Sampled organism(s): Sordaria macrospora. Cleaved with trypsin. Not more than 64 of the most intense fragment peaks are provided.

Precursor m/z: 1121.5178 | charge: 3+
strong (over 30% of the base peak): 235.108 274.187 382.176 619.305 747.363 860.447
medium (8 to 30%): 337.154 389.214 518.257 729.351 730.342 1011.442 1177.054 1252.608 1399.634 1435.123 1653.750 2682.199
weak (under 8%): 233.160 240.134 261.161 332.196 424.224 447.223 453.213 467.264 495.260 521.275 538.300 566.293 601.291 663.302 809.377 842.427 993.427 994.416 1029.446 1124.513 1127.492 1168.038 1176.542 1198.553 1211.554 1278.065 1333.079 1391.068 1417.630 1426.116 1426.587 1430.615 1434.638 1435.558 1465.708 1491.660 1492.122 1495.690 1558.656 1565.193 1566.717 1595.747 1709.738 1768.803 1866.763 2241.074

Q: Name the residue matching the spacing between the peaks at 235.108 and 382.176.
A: The spacing comes out at 147.068. That corresponds to phenylalanine (F), residue mass 147.068.

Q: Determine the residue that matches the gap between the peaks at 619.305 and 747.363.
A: Delta = 128.058; match: glutamine (Q) (residue mass 128.059).

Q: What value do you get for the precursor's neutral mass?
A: 3361.532 Da, from (m/z − 1.00728) × 3.

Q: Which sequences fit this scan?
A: AYFLADGAGNELKDEDSANEKLC[+47.9847]LQTEDVR (0.90)

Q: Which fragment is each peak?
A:
ion	m/z
b2	235.11
int(FL)	261.16
y2	274.19
int(FLA)	332.20
b3	382.18
y3	389.21
int(YFL)	424.22
int(FLAD)	447.22
a4	467.26
b4	495.26
y4	518.26
a5	538.30
b5	566.29
y5-H2O	601.29
y5	619.31
b6-H2O	663.30
y6-H2O	729.35
y6-NH3	730.34
y6	747.36
b8	809.38
y7-H2O	842.43
y7	860.45
y8-H2O	993.43
y8-NH3	994.42
y8	1011.44
y9	1124.51
b22-NH3++	1168.04
b22++	1176.54
b22++ M+1	1177.05
y10	1252.61
y24-NH3++	1333.08
y26-NH3++	1426.12
y26++	1434.64
b14	1465.71
y12	1495.69
y13	1566.72
y14	1653.75
b16	1709.74
y15	1768.80
y24	2682.20

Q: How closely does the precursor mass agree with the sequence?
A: By calculation the m/z is 1121.5158, which means an error of +1.8 ppm.

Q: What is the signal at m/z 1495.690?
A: The signal at m/z 1495.690 is annotated y12: the last 12 residues (NEKLCLQTEDVR), charge 1+.

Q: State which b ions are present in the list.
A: b2, b3, b4, b5, b8, b14, b16 and b22.